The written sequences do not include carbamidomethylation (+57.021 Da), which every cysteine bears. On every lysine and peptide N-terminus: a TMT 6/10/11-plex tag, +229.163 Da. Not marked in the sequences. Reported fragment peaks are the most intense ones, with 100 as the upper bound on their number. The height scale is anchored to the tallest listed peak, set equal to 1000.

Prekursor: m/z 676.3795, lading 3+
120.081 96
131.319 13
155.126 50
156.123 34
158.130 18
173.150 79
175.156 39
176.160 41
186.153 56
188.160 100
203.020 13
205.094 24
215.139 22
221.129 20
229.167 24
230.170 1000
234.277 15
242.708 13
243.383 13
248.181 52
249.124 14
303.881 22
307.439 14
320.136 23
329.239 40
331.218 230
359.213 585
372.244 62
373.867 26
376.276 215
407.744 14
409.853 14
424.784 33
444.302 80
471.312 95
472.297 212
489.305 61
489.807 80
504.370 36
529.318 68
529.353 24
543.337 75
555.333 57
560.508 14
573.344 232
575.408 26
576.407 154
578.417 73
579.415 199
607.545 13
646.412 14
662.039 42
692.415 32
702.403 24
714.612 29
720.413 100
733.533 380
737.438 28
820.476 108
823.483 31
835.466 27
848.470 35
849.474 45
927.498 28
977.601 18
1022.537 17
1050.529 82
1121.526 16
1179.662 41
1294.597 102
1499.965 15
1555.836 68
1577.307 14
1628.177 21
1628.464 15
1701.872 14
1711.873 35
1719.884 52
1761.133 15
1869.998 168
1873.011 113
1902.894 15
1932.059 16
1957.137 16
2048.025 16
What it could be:
* ELTFQSDEDKK (confident, 99%)
Calculated monoisotopic mass: 2026.1191 Da | Error: -1.2 ppm | Share of listed intensity explained: 61% | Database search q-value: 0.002 | Order not fixed by the main ion series: S6-D7
What each peak is: [(120.081, "immonium F"), (215.139, "int(LT)"), (221.129, "int(TF-CO)"), (230.170, "intact tag"), (249.124, "int(TF)"), (331.218, "a1"), (359.213, "b1"), (376.276, "y1"), (424.784, "y3(2+)"), (444.302, "a2"), (472.297, "b2"), (489.305, "y4(2+)"), (555.333, "b3-H2O"), (573.344, "b3"), (692.415, "a4"), (702.403, "b4-H2O"), (720.413, "b4"), (733.533, "y2"), (820.476, "a5"), (848.470, "b5"), (977.601, "y4"), (1022.537, "a7"), (1050.529, "b7"), (1179.662, "y6"), (1294.597, "b9"), (1555.836, "y9")]

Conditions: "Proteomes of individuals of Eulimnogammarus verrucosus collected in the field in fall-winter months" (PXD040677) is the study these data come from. Sample details: organism: Eulimnogammarus verrucosus; material: whole body; setting: lake littoral, field collected. For digestion, trypsin was used. Spectra from Q Exactive HF. These are deconvoluted peaks, so an ion of higher charge, the precursor included, can appear at its 1+ m/z.